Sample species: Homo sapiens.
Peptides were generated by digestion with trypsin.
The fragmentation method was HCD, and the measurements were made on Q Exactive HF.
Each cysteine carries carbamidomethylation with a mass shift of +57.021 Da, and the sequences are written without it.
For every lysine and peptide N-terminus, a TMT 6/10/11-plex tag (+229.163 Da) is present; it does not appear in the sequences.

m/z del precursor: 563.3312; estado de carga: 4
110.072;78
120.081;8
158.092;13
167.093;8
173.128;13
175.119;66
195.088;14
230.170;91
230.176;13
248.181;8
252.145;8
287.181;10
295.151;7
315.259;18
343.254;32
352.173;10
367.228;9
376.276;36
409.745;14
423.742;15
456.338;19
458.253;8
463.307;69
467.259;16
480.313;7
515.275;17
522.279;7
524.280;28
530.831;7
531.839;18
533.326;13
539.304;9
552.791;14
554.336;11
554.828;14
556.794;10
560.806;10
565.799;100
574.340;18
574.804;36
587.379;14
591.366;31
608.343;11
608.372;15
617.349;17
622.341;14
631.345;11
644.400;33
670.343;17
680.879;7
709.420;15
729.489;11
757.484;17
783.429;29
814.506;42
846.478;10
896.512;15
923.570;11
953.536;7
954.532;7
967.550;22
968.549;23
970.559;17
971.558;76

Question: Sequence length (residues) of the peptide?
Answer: 16 residues in total.

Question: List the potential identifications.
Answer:
* HLQTHSNTIVVSLQSK (prob. 0.99)

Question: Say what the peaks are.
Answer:
mz,ion
565.799,b(8)-H2O²⁺
230.170,intact tag
110.072,Imm-H
463.307,y(2)
376.276,y(1)
574.804,b(8)²⁺
591.366,y(3)
524.280,b(7)²⁺
574.340,y(3)-NH3
515.275,b(7)-H2O²⁺
467.259,b(6)²⁺
608.372,b(3)
423.742,b(5)²⁺
709.420,b(4)
622.341,b(9)-H2O²⁺
631.345,b(9)²⁺
287.181,y(3)-H2O²⁺
846.478,b(5)
367.228,b(1)
458.253,b(6)-H2O²⁺
480.313,b(2)
680.879,b(10)²⁺

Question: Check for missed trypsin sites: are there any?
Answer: No.

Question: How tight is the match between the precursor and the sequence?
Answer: The mass error is +2.6 ppm, as the calculated m/z is 563.3297.